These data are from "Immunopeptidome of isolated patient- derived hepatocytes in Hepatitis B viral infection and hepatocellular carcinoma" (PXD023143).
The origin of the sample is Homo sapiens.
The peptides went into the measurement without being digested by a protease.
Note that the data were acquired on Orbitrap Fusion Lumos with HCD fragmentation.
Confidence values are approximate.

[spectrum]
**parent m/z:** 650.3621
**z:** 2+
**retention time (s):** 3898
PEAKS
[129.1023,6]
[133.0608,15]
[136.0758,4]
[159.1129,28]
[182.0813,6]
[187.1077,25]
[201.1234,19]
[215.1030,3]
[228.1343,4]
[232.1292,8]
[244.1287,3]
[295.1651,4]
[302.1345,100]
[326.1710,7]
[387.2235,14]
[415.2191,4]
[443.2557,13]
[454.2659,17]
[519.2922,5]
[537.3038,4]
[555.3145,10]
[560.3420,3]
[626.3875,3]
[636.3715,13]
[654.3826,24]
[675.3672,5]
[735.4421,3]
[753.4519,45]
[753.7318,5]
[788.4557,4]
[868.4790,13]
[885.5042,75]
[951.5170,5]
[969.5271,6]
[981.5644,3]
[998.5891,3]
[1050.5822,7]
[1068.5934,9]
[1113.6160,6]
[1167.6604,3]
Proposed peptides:
1. SVDIPLDKTVVN (prob. 99%)
Modifications: none; Chemical formula: C57H98N14O20; Calculated monoisotopic mass: 1298.7082 Da; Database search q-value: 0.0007; Measured neutral mass: 1298.710 Da
Ion assignments:
133.06  y1
232.13  y2
560.34  y5
675.37  y6
788.46  y7
885.50  y8
443.26  y8++
998.59  y9
1113.62  y10
187.11  b2
302.13  b3
415.22  b4
868.48  b8
969.53  b9
1068.59  b10
1167.66  b11
215.10  y2-NH3
981.56  y9-NH3
951.52  b9-H2O
1050.58  b10-H2O
159.11  a2
387.22  a4
201.12  internal TV
244.13  internal DK
326.17  internal DIP
454.27  internal PLDK
555.31  internal PLDKT
654.38  internal PLDKTV